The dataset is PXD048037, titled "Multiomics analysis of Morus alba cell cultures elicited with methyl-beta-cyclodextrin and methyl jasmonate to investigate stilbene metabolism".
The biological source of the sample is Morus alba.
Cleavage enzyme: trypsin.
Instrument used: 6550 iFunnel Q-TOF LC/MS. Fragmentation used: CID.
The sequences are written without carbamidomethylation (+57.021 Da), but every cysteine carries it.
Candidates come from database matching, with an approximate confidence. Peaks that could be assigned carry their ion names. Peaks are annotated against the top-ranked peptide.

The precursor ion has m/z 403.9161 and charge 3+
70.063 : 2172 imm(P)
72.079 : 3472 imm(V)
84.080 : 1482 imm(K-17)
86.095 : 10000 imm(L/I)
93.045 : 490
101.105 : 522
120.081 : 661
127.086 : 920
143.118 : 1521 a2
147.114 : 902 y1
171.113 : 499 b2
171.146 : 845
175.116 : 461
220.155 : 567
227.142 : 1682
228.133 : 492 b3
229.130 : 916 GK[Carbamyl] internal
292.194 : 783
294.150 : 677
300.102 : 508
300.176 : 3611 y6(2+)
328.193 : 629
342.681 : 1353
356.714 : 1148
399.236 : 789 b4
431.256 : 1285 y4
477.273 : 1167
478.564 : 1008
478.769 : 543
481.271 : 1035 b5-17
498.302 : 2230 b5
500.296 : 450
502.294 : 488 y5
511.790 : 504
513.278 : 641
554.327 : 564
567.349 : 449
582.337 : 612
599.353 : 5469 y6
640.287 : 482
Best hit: AVGK[Carbamyl]VLPALNGK, probability 90%
Modified residues: carbamylation on K4; Chemical formula: C54H96N16O15; Precursor error: +2.0 ppm; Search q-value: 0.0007; Order taken from the database: A1-V2, L9-G11